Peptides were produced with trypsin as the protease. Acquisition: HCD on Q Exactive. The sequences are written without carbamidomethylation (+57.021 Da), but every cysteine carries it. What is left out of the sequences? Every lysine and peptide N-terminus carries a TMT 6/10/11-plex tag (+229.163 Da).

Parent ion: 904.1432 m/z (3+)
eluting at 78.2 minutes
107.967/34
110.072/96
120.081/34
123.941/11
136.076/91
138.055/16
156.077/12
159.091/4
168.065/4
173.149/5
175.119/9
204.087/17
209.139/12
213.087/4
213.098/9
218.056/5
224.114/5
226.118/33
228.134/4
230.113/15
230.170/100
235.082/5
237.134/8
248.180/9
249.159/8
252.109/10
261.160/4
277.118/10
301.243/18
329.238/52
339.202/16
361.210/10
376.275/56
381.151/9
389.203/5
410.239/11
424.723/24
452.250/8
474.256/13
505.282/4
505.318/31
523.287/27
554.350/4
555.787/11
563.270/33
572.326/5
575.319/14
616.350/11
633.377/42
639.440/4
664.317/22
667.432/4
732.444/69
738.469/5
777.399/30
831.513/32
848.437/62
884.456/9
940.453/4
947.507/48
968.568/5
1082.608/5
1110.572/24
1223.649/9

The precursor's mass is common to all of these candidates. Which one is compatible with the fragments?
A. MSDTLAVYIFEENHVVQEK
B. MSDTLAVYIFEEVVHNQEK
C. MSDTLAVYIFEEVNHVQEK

A, i.e. MSDTLAVYIFEENHVVQEK. For the b and y ions, the match counts are 16 for A, 12 for B and 13 for C.

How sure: confident
Marked peaks:
mz,ion
376.275,y_1
505.318,y_2
633.377,y_3
732.444,y_4
831.513,y_5
968.568,y_6
1082.608,y_7
361.210,b_1
563.270,b_3
664.317,b_4
777.399,b_5
848.437,b_6
947.507,b_7
1110.572,b_8
1223.649,b_9
940.453,b_14(2+)
616.350,y_3-NH3
209.139,internal-HV-CO
224.114,internal-NH-CO
228.134,internal-VQ
237.134,internal-HV
252.109,internal-NH
261.160,internal-IF
277.118,internal-FE
381.151,internal-ENH
523.287,internal-VYIF
110.072,imm. H
120.081,imm. F
136.076,imm. Y
230.170,intact tag